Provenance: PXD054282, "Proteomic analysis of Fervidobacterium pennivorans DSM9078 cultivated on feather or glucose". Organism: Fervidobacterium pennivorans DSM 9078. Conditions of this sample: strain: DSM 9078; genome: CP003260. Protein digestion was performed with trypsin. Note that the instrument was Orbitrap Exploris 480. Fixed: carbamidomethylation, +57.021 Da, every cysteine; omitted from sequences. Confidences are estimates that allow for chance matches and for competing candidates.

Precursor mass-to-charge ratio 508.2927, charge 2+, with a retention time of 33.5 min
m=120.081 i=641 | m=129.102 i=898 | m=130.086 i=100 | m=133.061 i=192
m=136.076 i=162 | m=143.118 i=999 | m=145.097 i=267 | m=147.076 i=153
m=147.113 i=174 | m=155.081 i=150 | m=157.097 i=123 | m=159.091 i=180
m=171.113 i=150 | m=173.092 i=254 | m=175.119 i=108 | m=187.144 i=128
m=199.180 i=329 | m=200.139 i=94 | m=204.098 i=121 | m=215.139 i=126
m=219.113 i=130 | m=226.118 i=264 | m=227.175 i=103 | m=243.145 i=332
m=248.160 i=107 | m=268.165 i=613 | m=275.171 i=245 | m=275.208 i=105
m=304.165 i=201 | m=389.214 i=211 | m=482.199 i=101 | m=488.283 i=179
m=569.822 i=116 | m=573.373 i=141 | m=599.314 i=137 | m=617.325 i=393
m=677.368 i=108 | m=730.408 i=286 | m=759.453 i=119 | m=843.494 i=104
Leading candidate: LTAIEVNQK
Confidence: 0.99
PTMs: none
Theoretical neutral mass: 1014.5710 Da
Intensity explained: 37%
Bond coverage: 7 of 8
Source protein: Phosphohydrolase (Ferpe_1267, H9UCV4)
Location: 192-200
What each peak is: 129.102 y1-18 | 130.086 y1-17 | 147.113 y1 | 187.144 a2 | 215.139 b2 | 268.165 b3-18 | 275.171 y2 | 389.214 y3 | 488.283 y4 | 599.314 y5-18 | 617.325 y5 | 730.408 y6